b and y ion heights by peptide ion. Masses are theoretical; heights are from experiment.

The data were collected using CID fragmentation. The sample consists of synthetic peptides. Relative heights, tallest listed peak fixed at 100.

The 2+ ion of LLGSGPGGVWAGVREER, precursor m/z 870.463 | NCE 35
284.197 = 2 "b3"
304.162 = 39 "y2"
371.229 = 2 "b4"
428.250 = 2 "b5"
433.204 = 11 "y3"
501.759 = 3 "y8^2+"
525.303 = 2 "b6"
551.294 = 4 "y9^2+"
579.804 = 12 "y10^2+"
582.325 = 2 "b7"
589.305 = 13 "y4"
608.315 = 6 "y11^2+"
639.346 = 6 "b8"
654.365 = 2 "b14^2+"
656.841 = 33 "y12^2+"
685.352 = 40 "y13^2+"
688.374 = 5 "y5"
718.886 = 1 "b15^2+"
728.868 = 62 "y14^2+"
738.414 = 7 "b9"
745.395 = 12 "y6"
757.379 = 64 "y15^2+"
783.407 = 6 "b16^2+"
813.921 = 25 "y16^2+"
816.432 = 49 "y7"
924.494 = 7 "b10"
995.531 = 7 "b11"
1002.512 = 14 "y8"
1052.552 = 7 "b12"
1101.580 = 7 "y9"
1151.621 = 6 "b13"
1158.601 = 6 "y10"
1215.623 = 3 "y11"
1307.722 = 19 "b14"
1312.676 = 3 "y12"
1369.697 = 3 "y13"
1436.765 = 100 "b15"
1456.729 = 1 "y14"
1513.751 = 2 "y15"
1565.807 = 70 "b16"

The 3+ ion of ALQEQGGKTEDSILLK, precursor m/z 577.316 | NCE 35
185.128 = 4 "b2"
260.197 = 1 "y2"
313.187 = 3 "b3"
373.281 = 2 "y3"
406.717 = 1 "b8^2+"
442.230 = 3 "b4"
457.241 = 3 "b9^2+"
459.761 = 3 "y8^2+"
521.762 = 5 "b10^2+"
523.808 = 2 "y9^2+"
552.319 = 3 "y10^2+"
570.288 = 2 "b5"
580.830 = 1 "y11^2+"
627.310 = 1 "b6"
644.859 = 9 "y12^2+"
679.333 = 2 "b13^2+"
688.424 = 16 "y6"
709.380 = 21 "y13^2+"
735.875 = 4 "b14^2+"
773.410 = 100 "y14^2+"
792.417 = 3 "b15^2+"
812.426 = 2 "b8"
817.467 = 3 "y7"
829.952 = 2 "y15^2+"
918.514 = 4 "y8"

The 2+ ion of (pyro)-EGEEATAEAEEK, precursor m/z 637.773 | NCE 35
276.155 = 16 "y2"
298.103 = 15 "b3"
405.198 = 26 "y3"
427.146 = 19 "b4"
476.235 = 72 "y4"
489.225 = 96 "y9^2+"
498.183 = 48 "b5"
553.746 = 5 "y10^2+"
582.257 = 7 "y11^2+"
599.231 = 62 "b6"
605.278 = 74 "y5"
670.268 = 15 "b7"
676.315 = 94 "y6"
777.362 = 100 "y7"
799.310 = 51 "b8"
848.400 = 30 "y8"
870.348 = 29 "b9"
977.442 = 5 "y9"
999.390 = 17 "b10"
1128.433 = 20 "b11"

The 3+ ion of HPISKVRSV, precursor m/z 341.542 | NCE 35
181.113 = 2 "y3^2+"
205.118 = 2 "y2"
230.648 = 6 "y4^2+"
235.119 = 7 "b2"
282.169 = 3 "b5^2+"
294.695 = 2 "y5^2+"
331.703 = 7 "b6^2+"
348.203 = 2 "b3"
361.219 = 10 "y3"
394.753 = 3 "y7^2+"
435.235 = 6 "b4"
443.279 = 100 "y8^2+"
453.269 = 12 "b8^2+"
460.288 = 22 "y4"
563.330 = 3 "b5"
588.383 = 2 "y5"
675.415 = 6 "y6"

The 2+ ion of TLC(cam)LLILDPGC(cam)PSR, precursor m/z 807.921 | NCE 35
359.204 = 18 "y3"
375.170 = 2 "b3"
451.213 = 53 "y8^2+"
488.254 = 5 "b4"
519.234 = 7 "y4"
564.298 = 9 "y10^2+"
576.256 = 4 "y5"
601.338 = 14 "b5"
673.309 = 100 "y6"
700.855 = 12 "y12^2+"
714.422 = 38 "b6"
788.336 = 93 "y7"
827.506 = 32 "b7"
901.420 = 47 "y8"
942.533 = 55 "b8"
1014.504 = 31 "y9"
1096.607 = 5 "b10"
1127.588 = 20 "y10"
1240.672 = 4 "y11"
1256.638 = 27 "b11"
1440.723 = 2 "b13"

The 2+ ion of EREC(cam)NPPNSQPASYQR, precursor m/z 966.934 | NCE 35
286.151 = 2 "b2"
303.178 = 1 "y2"
415.194 = 3 "b3"
466.241 = 6 "y3"
468.730 = 1 "y8^2+"
553.273 = 13 "y4"
574.278 = 6 "y10^2+"
575.224 = 7 "b4"
606.757 = 5 "b10^2+"
622.805 = 16 "y11^2+"
624.310 = 5 "y5"
655.283 = 1 "b11^2+"
679.826 = 2 "y12^2+"
689.267 = 41 "b5"
690.802 = 5 "b12^2+"
721.363 = 52 "y6"
734.318 = 2 "b13^2+"
786.320 = 3 "b6"
849.421 = 7 "y7"
879.879 = 5 "b15^2+"
883.373 = 3 "b7"
902.413 = 100 "y15^2+"
936.453 = 15 "y8"
997.416 = 8 "b8"
1050.496 = 5 "y9"
1084.448 = 6 "b9"
1147.549 = 15 "y10"
1212.506 = 37 "b10"
1244.602 = 99 "y11"
1309.559 = 2 "b11"
1358.645 = 13 "y12"
1380.596 = 8 "b12"
1467.628 = 3 "b13"
1518.675 = 8 "y13"
1630.691 = 7 "b14"
1647.718 = 7 "y14"
1758.750 = 13 "b15"

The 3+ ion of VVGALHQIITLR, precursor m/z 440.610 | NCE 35
199.144 = 7 "b2"
497.314 = 3 "y8^2+"
532.832 = 1 "y9^2+"
561.343 = 100 "y10^2+"
610.877 = 4 "y11^2+"

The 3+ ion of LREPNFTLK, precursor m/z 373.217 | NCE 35
147.113 = 5 "y1"
200.121 = 2 "b3^2+"
248.648 = 3 "b4^2+"
254.660 = 11 "y4^2+"
260.197 = 16 "y2"
270.192 = 3 "b2"
305.669 = 24 "b5^2+"
360.208 = 6 "y6^2+"
361.245 = 100 "y3"
379.203 = 3 "b6^2+"
399.235 = 11 "b3"
429.727 = 2 "b7^2+"
486.269 = 2 "b8^2+"
496.288 = 3 "b4"
502.780 = 7 "y8^2+"
508.313 = 25 "y4"
610.331 = 6 "b5"
622.356 = 1 "y5"

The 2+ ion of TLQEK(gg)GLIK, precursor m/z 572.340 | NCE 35
215.139 = 24 "b2"
215.655 = 2 "y4^2+"
260.197 = 17 "y2"
336.724 = 2 "y5^2+"
343.198 = 10 "b3"
373.281 = 8 "y3"
401.245 = 2 "y6^2+"
430.302 = 49 "y4"
465.274 = 89 "y7^2+"
472.240 = 17 "b4"
499.287 = 2 "b8^2+"
521.816 = 27 "y8^2+"
672.440 = 39 "y5"
714.378 = 30 "b5"
771.400 = 6 "b6"
801.483 = 72 "y6"
884.484 = 25 "b7"
929.541 = 100 "y7"
997.568 = 60 "b8"